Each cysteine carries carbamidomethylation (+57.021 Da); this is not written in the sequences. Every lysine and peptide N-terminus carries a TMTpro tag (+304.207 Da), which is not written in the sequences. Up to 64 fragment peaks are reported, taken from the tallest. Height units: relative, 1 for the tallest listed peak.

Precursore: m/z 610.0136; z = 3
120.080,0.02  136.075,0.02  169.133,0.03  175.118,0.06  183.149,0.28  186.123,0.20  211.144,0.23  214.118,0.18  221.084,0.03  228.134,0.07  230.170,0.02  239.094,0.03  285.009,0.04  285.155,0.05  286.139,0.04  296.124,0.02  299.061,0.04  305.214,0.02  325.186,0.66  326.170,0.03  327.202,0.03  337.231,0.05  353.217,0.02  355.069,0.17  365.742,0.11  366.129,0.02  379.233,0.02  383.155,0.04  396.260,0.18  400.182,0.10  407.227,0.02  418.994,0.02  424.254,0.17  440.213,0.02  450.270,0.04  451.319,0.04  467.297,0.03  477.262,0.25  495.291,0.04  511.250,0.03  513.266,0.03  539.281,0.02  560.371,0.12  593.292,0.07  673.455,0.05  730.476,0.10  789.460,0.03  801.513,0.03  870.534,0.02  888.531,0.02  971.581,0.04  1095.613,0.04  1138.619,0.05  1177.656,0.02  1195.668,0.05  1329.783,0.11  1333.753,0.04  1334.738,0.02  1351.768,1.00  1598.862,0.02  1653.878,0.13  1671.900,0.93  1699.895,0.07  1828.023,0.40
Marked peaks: no ion series assigned
Putative IDs: unassigned

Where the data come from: The sample was obtained from Mus musculus. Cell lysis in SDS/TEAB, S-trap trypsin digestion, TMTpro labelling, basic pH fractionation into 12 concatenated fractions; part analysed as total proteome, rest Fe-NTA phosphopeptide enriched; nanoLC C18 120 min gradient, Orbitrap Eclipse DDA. Sample conditions: material: chondrocytes; extract: total protein (unenriched); fraction: 11. Enzymatic digestion was performed using trypsin.